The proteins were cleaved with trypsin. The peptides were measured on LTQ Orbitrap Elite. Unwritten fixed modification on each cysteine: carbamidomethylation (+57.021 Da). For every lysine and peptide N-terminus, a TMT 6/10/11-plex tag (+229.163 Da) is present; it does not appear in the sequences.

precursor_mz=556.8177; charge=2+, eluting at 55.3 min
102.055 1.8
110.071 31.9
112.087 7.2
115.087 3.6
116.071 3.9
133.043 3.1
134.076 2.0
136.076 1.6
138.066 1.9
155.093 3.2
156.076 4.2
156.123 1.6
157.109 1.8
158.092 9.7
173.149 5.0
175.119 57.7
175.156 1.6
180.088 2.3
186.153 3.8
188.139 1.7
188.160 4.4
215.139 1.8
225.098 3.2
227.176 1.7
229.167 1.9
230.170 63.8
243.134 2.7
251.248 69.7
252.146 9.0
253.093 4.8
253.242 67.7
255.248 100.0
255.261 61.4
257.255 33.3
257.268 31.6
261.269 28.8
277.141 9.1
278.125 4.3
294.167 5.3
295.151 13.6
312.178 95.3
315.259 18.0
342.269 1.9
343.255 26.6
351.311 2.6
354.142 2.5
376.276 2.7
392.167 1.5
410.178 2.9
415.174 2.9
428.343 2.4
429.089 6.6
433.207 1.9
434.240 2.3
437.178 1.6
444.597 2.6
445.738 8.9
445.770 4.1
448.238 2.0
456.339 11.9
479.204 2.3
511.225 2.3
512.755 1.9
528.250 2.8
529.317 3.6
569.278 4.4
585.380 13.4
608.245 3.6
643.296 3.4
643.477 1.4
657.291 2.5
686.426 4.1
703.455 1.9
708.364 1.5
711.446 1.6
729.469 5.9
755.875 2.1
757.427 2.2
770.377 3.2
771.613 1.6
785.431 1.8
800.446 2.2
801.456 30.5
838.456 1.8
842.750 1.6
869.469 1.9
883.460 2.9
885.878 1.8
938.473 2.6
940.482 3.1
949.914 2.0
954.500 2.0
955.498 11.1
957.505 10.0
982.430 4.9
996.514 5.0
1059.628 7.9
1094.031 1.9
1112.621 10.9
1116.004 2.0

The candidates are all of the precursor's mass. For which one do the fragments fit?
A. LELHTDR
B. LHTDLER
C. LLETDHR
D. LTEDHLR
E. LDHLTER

C, LLETDHR. Number of matched b and y ions: 5 for A, 3 for B, 10 for C, 3 for D and 3 for E.

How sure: 0.95
Marked peaks:
* 102.055 = E immonium
* 110.071 = H immonium
* 112.087 = R-NH3 immonium
* 157.109 = y1-H2O
* 158.092 = y1-NH3
* 175.119 = y1
* 230.170 = tag ion
* 294.167 = y2-H2O
* 295.151 = y2-NH3
* 312.178 = y2
* 315.259 = a1
* 343.255 = b1
* 354.142 = internal-TDH
* 410.178 = y3-NH3
* 428.343 = a2
* 456.339 = b2
* 511.225 = y4-NH3
* 528.250 = y4
* 585.380 = b3
* 657.291 = y5
* 686.426 = b4
* 770.377 = y6
* 801.456 = b5
* 1112.621 = precursor